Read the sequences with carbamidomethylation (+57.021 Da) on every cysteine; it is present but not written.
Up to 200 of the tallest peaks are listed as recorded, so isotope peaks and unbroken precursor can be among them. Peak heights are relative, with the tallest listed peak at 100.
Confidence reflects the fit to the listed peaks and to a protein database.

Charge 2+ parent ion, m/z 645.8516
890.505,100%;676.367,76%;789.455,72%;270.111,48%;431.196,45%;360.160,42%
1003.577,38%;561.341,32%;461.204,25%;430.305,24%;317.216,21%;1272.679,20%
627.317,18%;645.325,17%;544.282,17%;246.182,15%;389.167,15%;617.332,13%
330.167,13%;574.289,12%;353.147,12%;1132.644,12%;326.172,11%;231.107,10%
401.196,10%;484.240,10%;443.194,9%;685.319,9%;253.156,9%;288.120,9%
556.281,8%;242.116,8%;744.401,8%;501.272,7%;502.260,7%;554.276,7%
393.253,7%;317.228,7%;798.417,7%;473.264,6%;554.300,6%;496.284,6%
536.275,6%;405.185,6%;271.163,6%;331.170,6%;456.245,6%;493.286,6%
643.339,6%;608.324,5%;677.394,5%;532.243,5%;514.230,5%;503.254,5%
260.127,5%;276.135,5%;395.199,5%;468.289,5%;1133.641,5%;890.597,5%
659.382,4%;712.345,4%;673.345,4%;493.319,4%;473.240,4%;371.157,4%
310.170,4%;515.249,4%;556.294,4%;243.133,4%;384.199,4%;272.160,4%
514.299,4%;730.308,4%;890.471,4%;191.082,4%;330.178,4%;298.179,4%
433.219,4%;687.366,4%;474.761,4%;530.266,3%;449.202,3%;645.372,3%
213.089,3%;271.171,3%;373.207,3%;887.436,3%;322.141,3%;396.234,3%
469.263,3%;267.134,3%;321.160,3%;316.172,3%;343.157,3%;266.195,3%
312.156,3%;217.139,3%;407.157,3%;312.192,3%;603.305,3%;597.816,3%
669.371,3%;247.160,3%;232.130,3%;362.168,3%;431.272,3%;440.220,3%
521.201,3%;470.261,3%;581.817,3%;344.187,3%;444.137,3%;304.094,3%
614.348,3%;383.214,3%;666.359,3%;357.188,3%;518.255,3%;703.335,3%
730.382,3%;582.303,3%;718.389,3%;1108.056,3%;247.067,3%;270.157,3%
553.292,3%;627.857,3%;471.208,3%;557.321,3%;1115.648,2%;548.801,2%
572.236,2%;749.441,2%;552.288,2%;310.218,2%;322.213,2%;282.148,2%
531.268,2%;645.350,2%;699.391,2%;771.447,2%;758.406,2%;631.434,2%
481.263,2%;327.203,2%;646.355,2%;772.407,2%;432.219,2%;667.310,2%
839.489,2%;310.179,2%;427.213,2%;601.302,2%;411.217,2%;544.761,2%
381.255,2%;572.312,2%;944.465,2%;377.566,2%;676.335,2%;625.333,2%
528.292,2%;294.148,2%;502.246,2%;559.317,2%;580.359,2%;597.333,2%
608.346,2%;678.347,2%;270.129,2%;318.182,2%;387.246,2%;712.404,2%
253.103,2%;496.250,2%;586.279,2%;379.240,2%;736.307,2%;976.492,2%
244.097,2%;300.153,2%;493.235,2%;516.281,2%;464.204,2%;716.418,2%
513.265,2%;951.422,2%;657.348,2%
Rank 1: GTELTLDMLAVK - 99%
Elemental formula: C56H99N13O19S | Calculated monoisotopic mass: 1289.6901 Da | Precursor mass error: -1.1 ppm | Backbone bonds with an ion: 10 of 11 | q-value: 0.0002 | Observed mass: 1289.689 Da
Ions assigned: 243.133 is int. EL, 246.182 is y2, 260.127 is a3, 270.111 is b3-H2O, 288.120 is b3, 312.156 is int. TLD-H2O, 316.172 is int. MLA, 317.216 is y3, 330.167 is int. TLD, 330.178 is y6-NH3^2, 331.170 is int. TLD+i, 360.160 is int. LDM, 373.207 is a4, 401.196 is b4, 430.305 is y4, 431.196 is int. DMLA, 461.204 is int. TLDM, 473.240 is int. LDML, 484.240 is b5-H2O, 493.286 is y9-H2O^2, 502.260 is b5, 561.341 is y5, 597.333 is b6-H2O, 608.324 is y11-H2O^2, 617.332 is y11^2, 676.367 is y6, 712.345 is b7-H2O, 771.447 is y7-H2O, 789.455 is y7, 890.505 is y8, 1003.577 is y9, 1132.644 is y10, 1133.641 is y10+i

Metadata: Sample conditions: extract: PBS wash with protease inhibitors. The digest was prepared with trypsin. Instrument: timsTOF Pro.